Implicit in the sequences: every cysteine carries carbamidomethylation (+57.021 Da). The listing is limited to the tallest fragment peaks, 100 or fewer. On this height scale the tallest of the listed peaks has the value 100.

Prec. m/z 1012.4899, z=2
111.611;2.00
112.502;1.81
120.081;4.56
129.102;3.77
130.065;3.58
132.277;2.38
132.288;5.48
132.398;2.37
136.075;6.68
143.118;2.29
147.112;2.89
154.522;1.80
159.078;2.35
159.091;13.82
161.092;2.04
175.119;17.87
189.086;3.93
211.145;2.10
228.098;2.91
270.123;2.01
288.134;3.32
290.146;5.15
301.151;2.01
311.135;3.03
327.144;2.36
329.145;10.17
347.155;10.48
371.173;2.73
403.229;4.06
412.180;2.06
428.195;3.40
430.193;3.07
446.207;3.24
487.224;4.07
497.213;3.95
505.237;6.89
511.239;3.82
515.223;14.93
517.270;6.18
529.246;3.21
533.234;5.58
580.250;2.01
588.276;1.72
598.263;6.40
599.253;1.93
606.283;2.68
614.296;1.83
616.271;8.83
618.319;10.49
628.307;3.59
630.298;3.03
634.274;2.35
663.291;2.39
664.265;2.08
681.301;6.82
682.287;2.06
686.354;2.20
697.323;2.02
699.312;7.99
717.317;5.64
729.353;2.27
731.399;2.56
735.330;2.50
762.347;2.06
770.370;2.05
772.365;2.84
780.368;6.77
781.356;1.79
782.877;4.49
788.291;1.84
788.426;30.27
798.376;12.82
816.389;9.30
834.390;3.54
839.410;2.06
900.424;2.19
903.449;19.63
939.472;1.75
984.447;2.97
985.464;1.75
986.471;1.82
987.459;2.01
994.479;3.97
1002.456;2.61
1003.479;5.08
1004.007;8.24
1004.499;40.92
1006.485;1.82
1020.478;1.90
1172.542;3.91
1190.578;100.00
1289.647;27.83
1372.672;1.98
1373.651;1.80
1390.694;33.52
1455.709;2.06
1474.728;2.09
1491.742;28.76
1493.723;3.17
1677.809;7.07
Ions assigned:
159.078	internal-TG
159.091	imm(W)
161.092	a2
175.119	y1
189.086	b2
228.098	b3-H2O
270.123	internal-TW-H2O
288.134	internal-TW
290.146	y2
329.145	b4-H2O
347.155	b4
403.229	y3
505.237	a5
515.223	b5-H2O
517.270	y4
533.234	b5
606.283	a6
616.271	b6-H2O
618.319	y5
634.274	b6
717.317	b7-H2O
731.399	y6
735.330	b7
788.426	y7
816.389	b8-H2O
834.390	b8
839.410	y14(2+)
903.449	y8
1002.456	b9-H2O
1003.479	p-H2O(2+)
1004.499	y9
1020.478	b9
1190.578	y10
1289.647	y11
1372.672	y12-H2O
1390.694	y12
1474.728	y13-NH3
1491.742	y13
1677.809	y14
Leading candidate: STGTWTTVWTDGLTNLDR - 99%
PTMs: none
Error: +0.3 ppm
Backbone bonds with an ion: 15 of 17
Protein match: Ribulose bisphosphate carboxylase large chain (rbcL, P06292)
Neutral mass: 2022.965 Da
Residues the ladder does not order: S1-T2, G3-T4

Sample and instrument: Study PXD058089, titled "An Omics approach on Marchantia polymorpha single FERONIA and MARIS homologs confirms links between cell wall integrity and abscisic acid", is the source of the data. Biological source: Marchantia polymorpha. Experimental condition: run type: fraction series; material: thallus with rhizoids; pooled conditions: Tak-1, Tak-2, Mpfer-1, Mpmri-1; extract: strong cation exchange fractionation; fraction: SCX fraction 8. Protein digestion was performed with trypsin. Fragment spectra were generated by HCD and measured on Q Exactive Plus.